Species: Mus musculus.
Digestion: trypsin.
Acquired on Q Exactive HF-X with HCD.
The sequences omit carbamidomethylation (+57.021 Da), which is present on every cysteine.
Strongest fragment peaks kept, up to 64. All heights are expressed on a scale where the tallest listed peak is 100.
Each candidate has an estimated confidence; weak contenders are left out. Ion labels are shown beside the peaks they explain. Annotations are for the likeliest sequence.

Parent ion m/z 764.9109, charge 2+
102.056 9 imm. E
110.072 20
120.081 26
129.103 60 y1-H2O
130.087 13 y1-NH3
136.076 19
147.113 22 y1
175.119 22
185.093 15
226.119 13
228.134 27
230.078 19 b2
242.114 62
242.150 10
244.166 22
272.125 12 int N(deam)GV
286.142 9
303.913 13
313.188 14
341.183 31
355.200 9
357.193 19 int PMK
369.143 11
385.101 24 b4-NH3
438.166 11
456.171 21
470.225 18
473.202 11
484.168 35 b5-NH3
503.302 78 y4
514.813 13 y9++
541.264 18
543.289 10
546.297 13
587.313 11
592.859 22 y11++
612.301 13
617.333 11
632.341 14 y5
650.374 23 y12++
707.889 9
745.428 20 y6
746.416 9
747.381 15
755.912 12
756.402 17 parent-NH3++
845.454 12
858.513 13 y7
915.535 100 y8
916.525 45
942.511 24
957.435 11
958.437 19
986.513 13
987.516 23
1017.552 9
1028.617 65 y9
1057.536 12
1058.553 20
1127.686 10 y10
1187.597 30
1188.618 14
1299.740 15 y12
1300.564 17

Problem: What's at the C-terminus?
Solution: K (lysine).

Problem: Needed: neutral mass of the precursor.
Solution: 1527.807 Da. Working: subtract the proton mass 1.00728 from the m/z, then multiply by 2.

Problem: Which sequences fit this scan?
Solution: {"DNN(deam)GVIGLLEPMKK": "95%"}